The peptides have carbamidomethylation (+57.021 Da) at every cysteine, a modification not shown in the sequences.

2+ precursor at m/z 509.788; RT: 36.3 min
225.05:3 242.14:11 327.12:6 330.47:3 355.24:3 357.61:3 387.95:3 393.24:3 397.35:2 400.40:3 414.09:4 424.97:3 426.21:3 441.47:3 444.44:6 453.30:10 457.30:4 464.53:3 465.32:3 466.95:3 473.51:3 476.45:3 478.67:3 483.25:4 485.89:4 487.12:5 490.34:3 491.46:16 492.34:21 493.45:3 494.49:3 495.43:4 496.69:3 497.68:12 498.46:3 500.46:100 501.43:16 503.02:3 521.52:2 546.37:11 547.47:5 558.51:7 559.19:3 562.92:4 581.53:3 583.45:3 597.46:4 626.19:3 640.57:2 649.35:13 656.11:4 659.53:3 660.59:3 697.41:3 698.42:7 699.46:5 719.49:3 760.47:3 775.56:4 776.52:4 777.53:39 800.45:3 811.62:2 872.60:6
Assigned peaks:
393.24: y3
649.35: y5
777.53: y6
453.30: y7²⁺
242.14: b2
872.60: b7
760.47: y6-NH3
500.46: precursor-H2O²⁺
First choice: IQQQQFVK (confidence 0.99)
Bond coverage: 5 of 7
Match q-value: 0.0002
Protein match: Uncharacterized protein (NWMN_2092, A0A0H3K9U1)
Residues: 41-48
Residues the ladder does not order: F6-V7

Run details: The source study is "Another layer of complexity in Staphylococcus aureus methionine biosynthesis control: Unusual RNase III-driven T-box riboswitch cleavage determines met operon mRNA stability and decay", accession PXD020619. Origin (species): Staphylococcus aureus subsp. aureus str. Newman. The protein sample was treated with trypsin for digestion. Acquired with CID fragmentation. Fragments were measured at unit resolution, so match them within 0.5 m/z.